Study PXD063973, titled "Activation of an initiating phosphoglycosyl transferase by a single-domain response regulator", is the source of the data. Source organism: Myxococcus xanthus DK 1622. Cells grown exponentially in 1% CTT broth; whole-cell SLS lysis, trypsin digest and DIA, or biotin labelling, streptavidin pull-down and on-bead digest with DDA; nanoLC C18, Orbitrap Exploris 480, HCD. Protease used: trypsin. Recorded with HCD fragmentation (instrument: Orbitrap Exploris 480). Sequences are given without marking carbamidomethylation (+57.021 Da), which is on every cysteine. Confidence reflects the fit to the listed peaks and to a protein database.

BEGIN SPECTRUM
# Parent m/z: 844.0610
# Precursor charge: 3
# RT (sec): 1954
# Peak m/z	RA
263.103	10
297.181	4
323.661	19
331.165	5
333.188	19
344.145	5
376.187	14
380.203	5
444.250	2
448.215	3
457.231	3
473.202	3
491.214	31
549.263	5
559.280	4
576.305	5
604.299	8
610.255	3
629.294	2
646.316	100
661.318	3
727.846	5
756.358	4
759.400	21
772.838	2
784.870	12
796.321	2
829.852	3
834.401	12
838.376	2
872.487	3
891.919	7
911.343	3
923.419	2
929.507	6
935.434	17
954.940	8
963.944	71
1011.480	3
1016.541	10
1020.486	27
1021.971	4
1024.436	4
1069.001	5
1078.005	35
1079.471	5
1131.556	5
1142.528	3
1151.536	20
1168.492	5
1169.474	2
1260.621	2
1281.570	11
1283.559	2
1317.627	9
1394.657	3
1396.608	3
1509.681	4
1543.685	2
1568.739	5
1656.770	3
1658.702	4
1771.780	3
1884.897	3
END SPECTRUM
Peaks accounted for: y3 +TGR (333.188); y4 +D (448.215); y5 +T (549.263); y6 +P (646.316); y6++ (323.661); y7 +L (759.400); y7++ (380.203); y8 +L (872.487); y9 +G (929.507); y10 +S (1016.541); y11 +D (1131.556); y13 +GE (1317.627); y14++ +H (727.846); y15++ +G (756.358); y16 +G (1568.739); y16++ (784.870); y17++ +V (834.401); y18++ +D (891.919); y19++ +S (935.434); y20++ +G (963.944); y21++ +L (1020.486); y22++ +D (1078.005); y23++ +F (1151.536); b3 +DLF (376.187); b4 +D (491.214); b5 +L (604.299); b6 +G (661.318); b17 (1658.702); b17++ (829.852); b18 +L (1771.780); y6-NH3 (629.294); y20-H2O++ (954.940); y21-H2O++ (1011.480); y22-H2O++ (1069.001); y23-H2O++ (1142.528); b4-H2O (473.202); a5 (576.305); internal FD (263.103)
Proposed peptide: DLFDLGSDVGGHGEDSGLLPTDTGR
Confidence in the match: 0.99
Modifications: none
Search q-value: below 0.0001
Protein match: Zinc finger/thioredoxin putative domain-containing protein (MXAN_5813, Q1D073)
Organism: Myxococcus xanthus